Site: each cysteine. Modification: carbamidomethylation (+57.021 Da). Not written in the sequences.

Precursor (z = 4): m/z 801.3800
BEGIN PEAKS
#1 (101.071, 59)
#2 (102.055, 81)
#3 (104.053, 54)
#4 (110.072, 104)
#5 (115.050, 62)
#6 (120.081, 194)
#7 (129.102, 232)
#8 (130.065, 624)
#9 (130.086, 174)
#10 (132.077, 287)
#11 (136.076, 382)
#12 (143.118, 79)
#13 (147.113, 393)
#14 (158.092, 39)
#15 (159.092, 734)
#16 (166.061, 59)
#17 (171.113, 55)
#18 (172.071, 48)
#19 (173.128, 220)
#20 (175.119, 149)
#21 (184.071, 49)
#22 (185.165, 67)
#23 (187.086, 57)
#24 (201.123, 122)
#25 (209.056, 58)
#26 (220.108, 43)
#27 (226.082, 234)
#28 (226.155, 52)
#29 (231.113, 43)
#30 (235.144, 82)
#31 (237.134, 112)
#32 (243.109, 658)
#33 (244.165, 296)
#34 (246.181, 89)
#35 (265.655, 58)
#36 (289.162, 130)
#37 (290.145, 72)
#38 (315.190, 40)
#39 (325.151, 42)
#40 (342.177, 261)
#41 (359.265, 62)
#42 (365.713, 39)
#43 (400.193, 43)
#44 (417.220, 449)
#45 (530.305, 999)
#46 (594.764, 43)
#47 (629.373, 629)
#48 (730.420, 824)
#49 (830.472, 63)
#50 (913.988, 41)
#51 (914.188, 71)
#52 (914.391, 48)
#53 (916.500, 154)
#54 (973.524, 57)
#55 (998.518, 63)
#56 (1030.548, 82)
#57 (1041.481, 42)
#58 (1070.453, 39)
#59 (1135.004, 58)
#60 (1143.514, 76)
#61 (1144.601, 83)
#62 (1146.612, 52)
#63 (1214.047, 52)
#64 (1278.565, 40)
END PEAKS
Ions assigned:
175.12 → y1 +R
289.16 → y2 +N
417.22 → y3 +Q
530.31 → y4 +I
265.66 → y4²⁺
629.37 → y5 +V
315.19 → y5²⁺
730.42 → y6 +T
365.71 → y6²⁺
916.50 → y7 +W
973.52 → y8 +G
158.09 → y1-NH3
400.19 → y3-NH3
115.05 → int GG
172.07 → int NG
173.13 → int TV-CO
201.12 → int TV
226.16 → int KP
243.11 → int QN
101.07 → immonium Q
102.06 → immonium E
104.05 → immonium M
136.08 → immonium Y
159.09 → immonium W
Possible identities:
1. PDSSVKPYRVYCDM(ox)NTENGGWTVIQNR (90%)
Modifications: oxidation on M14
Calculated monoisotopic mass: 3201.4608 Da
Error: +9.4 ppm
Cleavages seen: 8 of 26
Protein: Fibrinogen beta chain (FGB, P02675)
Position in protein: 259-285
Organism: Homo sapiens

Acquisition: The sample originates from Homo sapiens. Tandem mass spectra were obtained by HCD.